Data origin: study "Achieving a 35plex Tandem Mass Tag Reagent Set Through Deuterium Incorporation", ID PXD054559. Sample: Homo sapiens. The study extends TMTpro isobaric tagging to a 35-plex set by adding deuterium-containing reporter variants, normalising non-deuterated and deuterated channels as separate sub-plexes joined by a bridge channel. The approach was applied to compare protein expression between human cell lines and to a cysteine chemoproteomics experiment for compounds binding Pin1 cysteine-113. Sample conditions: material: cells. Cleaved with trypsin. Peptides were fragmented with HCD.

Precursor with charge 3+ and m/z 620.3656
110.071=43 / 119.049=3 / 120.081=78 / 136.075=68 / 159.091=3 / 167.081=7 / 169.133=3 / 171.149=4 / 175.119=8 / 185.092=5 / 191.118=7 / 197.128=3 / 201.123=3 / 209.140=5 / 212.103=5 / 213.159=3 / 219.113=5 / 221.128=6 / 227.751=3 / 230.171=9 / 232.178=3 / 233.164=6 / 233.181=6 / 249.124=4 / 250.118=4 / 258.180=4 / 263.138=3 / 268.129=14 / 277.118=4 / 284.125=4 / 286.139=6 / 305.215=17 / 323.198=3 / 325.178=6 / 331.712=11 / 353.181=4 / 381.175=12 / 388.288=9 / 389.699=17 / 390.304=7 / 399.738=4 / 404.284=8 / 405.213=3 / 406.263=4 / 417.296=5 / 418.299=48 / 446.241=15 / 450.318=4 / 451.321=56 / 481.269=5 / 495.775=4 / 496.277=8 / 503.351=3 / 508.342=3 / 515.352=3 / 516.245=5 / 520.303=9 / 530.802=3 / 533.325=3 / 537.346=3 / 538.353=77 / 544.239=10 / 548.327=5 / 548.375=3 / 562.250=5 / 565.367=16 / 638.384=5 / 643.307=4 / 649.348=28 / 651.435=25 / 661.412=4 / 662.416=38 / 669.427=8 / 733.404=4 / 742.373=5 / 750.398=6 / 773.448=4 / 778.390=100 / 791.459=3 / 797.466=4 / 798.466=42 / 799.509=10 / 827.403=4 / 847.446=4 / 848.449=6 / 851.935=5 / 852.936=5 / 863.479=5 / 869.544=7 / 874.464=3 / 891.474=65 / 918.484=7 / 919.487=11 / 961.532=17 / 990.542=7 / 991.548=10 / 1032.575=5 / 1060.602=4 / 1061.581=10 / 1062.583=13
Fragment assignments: 451.321 -> y1, 538.353 -> y2, 651.435 -> y3, 869.544 -> y5, 406.263 -> b1, 520.303 -> b2, 649.348 -> b3, 778.390 -> b4, 891.474 -> b5, 990.542 -> b6, 1061.581 -> b7, 750.398 -> a4, 863.479 -> a5, 120.081 -> imm. F, 305.215 -> cleaved tag, 1062.583 -> b7 13C
Candidate: (tmtpro)-TNEELVAFLSK(tmtpro)
Probability: 0.99
Mods: a TMTpro tag on the N-terminus and a TMTpro tag on K11
Molecular formula: C72[13C]14H141N15[15N]4O25
Precursor mass error: +2.8 ppm
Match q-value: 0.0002
Source protein: Xylosyltransferase 2 (XYLT2, Q9H1B5)
Observed mass: 1858.075 Da